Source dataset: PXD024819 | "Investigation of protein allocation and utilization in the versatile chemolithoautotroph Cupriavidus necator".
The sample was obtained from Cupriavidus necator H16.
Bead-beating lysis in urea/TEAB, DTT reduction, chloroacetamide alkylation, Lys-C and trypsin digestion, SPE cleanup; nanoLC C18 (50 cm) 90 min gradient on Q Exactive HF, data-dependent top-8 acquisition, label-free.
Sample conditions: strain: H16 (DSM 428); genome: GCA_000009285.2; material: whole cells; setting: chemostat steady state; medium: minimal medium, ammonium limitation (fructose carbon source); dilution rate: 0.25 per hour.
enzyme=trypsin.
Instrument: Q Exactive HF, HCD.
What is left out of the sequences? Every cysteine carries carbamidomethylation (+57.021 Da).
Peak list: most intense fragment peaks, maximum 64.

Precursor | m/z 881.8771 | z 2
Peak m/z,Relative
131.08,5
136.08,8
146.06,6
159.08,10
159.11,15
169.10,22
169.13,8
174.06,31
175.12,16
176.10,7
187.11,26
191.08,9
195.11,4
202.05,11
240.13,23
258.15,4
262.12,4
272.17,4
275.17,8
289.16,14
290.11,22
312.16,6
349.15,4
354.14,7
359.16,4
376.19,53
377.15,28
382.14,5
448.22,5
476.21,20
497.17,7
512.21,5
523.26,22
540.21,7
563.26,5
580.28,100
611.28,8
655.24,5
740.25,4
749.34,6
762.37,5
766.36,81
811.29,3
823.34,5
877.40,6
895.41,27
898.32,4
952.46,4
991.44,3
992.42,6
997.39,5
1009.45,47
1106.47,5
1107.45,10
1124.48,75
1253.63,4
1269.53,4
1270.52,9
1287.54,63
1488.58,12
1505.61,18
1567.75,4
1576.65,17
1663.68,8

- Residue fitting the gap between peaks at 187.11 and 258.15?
  The observed gap, 71.04, agrees with the residue mass of alanine (A), 71.04.

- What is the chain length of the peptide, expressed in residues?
  14 amino acid residues.

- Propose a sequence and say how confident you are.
  VSAW(+31.99)YDNEWGFSNR
Probability: 90%
Also possible: none found

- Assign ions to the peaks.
  y5 (580.28) | y6 (766.36) | y9 (1124.48) | y10 (1287.54) | y3 (376.19) | y8 (1009.45) | int(SAW(+31.99)) (377.15) | y7 (895.41) | b2 (187.11) | b3-18 (240.13) | int(AW(+31.99)) (290.11) | y4 (523.26) | b2-18 (169.10) | b4 (476.21) | y11 (1505.61) | y12 (1576.65) | y1 (175.12) | a2 (159.11) | y2 (289.16) | y11-17 (1488.58) | y9-17 (1107.45) | int(SA) (159.08) | y10-17 (1270.52) | y13 (1663.68) | immonium Y (136.08) | int(W(+31.99)Y-28) (354.14) | int(SAW(+31.99)Y) (540.21) | int(W(+31.99)YD) (497.17) | y7-18 (877.40) | y6-17 (749.34) | y8-17 (992.42) | a4 (448.22) | int(W(+31.99)Y) (382.14) | int(SA-28) (131.08) | y5-17 (563.26) | y9-18 (1106.47) | b8 (997.39) | y13-18(2+) (823.34) | int(FSN) (349.15) | int(AW(+31.99)-28) (262.12) | y3-17 (359.16) | y10-18 (1269.53) | b3 (258.15) | y8-18 (991.44)